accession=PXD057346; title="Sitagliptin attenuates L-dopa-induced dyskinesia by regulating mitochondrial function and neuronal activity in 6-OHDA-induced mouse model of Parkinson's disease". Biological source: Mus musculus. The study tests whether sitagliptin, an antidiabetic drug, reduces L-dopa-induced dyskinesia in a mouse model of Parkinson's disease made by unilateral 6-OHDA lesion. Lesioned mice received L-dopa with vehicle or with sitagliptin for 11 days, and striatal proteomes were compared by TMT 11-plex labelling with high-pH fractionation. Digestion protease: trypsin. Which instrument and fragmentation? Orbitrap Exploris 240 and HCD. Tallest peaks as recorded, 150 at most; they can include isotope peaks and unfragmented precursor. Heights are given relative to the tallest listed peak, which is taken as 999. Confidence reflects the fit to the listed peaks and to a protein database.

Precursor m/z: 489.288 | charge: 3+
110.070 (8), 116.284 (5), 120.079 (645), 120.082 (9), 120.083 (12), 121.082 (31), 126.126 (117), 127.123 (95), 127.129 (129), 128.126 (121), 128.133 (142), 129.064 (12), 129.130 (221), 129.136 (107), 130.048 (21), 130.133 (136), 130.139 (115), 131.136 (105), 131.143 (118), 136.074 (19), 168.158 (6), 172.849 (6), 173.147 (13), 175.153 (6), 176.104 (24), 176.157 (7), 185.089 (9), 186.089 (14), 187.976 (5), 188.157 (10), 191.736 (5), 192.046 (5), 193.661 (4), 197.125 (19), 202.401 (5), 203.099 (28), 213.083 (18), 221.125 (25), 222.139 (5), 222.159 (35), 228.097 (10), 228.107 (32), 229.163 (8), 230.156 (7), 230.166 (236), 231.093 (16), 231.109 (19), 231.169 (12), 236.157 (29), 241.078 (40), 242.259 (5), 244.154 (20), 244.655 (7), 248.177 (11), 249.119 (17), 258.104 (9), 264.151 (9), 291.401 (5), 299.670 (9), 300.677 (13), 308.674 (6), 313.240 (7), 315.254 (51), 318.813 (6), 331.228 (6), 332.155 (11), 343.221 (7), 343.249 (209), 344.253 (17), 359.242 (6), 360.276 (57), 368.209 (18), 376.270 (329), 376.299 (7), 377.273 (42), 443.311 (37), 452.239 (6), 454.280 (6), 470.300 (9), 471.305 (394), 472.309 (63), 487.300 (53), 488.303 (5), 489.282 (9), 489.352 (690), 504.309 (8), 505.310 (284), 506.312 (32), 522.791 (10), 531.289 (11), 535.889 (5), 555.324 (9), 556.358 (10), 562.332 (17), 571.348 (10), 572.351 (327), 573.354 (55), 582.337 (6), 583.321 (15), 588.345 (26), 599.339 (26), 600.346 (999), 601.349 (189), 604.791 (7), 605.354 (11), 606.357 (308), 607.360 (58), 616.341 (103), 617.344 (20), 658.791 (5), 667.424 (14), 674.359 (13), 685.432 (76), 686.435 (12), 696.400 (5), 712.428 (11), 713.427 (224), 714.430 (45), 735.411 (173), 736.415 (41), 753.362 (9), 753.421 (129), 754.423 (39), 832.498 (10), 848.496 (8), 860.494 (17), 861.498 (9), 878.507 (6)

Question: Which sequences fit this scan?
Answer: [TMT6plex]-LQEIFTEK[TMT6plex] - 0.99

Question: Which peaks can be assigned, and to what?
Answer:
600.346  b(3)
120.079  imm. F
471.305  b(2)
376.270  y(1)
572.351  a(3)
606.357  y(3)
505.310  y(2)
230.166  intact tag
713.427  b(4)
129.130  reporter
343.249  b(1)
601.349  b(3) M+1
735.411  y(4)-H2O
128.133  reporter
130.133  reporter
753.421  y(4)
127.129  reporter
128.126  reporter
131.143  reporter
126.126  reporter
130.139  reporter
129.136  reporter
131.136  reporter
127.123  reporter
685.432  a(4)
472.309  b(2) M+1
607.360  y(3) M+1
573.354  a(3) M+1
487.300  y(2)-H2O
315.254  a(1)
714.430  b(4) M+1
377.273  y(1) M+1
736.415  y(4)-H2O M+1
754.423  y(4) M+1
443.311  a(2)
506.312  y(2) M+1
121.082  imm. F M+1
203.099  TE-CO internal
588.345  y(3)-H2O
221.125  FT-CO internal
244.154  y(2)-H2O^2
231.109  FT-H2O internal
368.209  y(4)-H2O^2
213.083  TE-H2O internal
344.253  b(1) M+1
249.119  FT internal
860.494  b(5)
231.093  TE internal
583.321  b(3)-NH3
231.169  intact tag M+1
686.435  a(4) M+1
832.498  a(5)
861.498  b(5) M+1
258.104  QE internal
848.496  y(5)-H2O
244.655  y(2)-H2O^2 M+1
582.337  b(3)-H2O
359.242  y(1)-NH3
454.280  b(2)-NH3
696.400  b(4)-NH3
488.303  y(2)-H2O M+1

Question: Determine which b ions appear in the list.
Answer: b1, b2, b3, b4 and b5.

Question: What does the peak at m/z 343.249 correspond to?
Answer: m/z 343.249 is assigned as b(1), that is, the first residue (L), charge 1+.

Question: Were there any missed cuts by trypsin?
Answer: None were missed.

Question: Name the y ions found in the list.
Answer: y1, y2, y3 and y4.